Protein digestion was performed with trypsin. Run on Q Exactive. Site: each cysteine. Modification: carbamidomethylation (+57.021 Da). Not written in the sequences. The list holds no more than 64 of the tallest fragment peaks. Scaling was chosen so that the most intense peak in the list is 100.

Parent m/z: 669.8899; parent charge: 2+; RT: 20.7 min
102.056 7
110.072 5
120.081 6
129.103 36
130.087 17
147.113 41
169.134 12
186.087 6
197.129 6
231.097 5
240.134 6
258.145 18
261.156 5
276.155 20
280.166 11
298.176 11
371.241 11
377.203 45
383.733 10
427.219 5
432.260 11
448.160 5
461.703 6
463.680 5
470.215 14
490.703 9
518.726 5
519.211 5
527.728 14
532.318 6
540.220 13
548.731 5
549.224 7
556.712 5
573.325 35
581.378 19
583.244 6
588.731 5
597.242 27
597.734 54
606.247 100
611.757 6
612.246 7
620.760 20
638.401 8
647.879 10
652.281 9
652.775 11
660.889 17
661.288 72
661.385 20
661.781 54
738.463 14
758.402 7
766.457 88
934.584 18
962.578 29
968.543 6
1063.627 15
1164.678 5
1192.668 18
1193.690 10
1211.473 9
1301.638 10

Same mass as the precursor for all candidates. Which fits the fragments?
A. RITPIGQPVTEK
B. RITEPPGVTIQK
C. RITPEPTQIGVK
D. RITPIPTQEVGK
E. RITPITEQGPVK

Answer: A
Matched ions (b and y): 16 for A, 4 for B, 4 for C, 7 for D and 6 for E.

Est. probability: 99%
Assigned peaks: 102.056 is Imm-E, 129.103 is y1-H2O, 130.087 is y1-NH3, 147.113 is y1, 169.134 is PV-CO internal, 186.087 is GQ internal, 197.129 is PV internal, 231.097 is TE internal, 258.145 is y2-H2O, 276.155 is y2, 280.166 is PVT-H2O internal, 298.176 is PVT internal, 371.241 is b3, 377.203 is y3, 383.733 is b7 2+, 427.219 is PVTE internal, 432.260 is b8 2+, 532.318 is b10 2+, 573.325 is y5, 581.378 is b5, 638.401 is b6, 660.889 is p-H2O 2+, 661.385 is p-H2O 2+ iso1, 738.463 is a7, 758.402 is y7, 766.457 is b7, 934.584 is a9, 962.578 is b9, 968.543 is y9, 1063.627 is b10, 1164.678 is a11, 1192.668 is b11, 1193.690 is b11 iso1